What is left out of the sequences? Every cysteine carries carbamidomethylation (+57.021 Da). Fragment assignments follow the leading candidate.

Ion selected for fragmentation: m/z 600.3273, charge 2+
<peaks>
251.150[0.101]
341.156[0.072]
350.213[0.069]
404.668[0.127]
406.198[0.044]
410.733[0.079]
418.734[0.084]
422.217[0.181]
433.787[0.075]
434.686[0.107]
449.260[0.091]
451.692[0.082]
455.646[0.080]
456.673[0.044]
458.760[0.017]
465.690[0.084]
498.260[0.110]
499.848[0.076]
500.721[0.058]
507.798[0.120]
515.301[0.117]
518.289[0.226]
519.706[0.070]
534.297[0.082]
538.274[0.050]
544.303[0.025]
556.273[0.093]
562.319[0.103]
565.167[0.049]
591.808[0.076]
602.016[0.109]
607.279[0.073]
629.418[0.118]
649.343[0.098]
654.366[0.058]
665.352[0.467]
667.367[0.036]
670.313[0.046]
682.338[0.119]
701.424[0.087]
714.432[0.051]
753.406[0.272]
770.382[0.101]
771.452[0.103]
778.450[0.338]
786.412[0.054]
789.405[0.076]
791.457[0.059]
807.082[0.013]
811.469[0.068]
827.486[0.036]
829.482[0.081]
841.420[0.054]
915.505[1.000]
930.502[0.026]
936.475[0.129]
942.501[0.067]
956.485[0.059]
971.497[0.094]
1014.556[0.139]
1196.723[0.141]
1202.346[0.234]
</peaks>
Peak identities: {"y5": 518.29, "y6 +F": 665.35, "y7 +L": 778.45, "y8 +H": 915.51, "y9 +V": 1014.56, "y9 2+": 507.80, "b4": 422.22, "b7 +LFA": 753.41, "y10-H2O 2+": 534.30, "b9-H2O": 936.48, "p-NH3 2+": 591.81, "HL internal": 251.15}
Best hit: NAVHLFASNVK [99%]
Modified residues: none
Elemental formula: C54H86N16O15
Calculated mass: 1198.6459 Da
Bonds covered: 6 of 10
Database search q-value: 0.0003
Measured neutral mass: 1198.640 Da

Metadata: The protein sample was treated with trypsin for digestion. MS instrument: timsTOF Pro.